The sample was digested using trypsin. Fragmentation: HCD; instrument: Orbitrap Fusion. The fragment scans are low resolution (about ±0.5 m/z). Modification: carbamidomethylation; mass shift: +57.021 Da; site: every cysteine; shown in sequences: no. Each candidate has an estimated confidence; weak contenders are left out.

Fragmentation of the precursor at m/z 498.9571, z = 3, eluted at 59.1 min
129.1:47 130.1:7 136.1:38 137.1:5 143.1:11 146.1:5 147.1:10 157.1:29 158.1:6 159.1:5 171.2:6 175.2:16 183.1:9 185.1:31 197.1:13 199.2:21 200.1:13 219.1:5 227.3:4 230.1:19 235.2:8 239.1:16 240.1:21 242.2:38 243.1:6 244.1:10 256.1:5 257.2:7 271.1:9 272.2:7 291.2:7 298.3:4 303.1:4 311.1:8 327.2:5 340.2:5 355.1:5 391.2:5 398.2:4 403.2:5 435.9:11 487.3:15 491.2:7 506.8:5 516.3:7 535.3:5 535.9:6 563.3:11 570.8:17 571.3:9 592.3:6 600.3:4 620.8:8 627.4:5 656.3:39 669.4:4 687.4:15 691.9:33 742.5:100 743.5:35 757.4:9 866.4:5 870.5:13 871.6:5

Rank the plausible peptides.
1. GALLAAQKPELVER 99%

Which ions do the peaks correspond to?
175.2 y1 | 403.2 y3 | 516.3 y4 | 742.5 y6 | 870.5 y7 | 435.9 y7++ | 535.3 y9++ | 570.8 y10++ | 129.1 b2 | 242.2 b3 | 157.1 y1-H2O | 743.5 y6 13C | 871.6 y7 13C

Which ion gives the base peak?
Ion y6 is the peak at m/z 742.5: the last 6 residues (PELVER), charge 1+.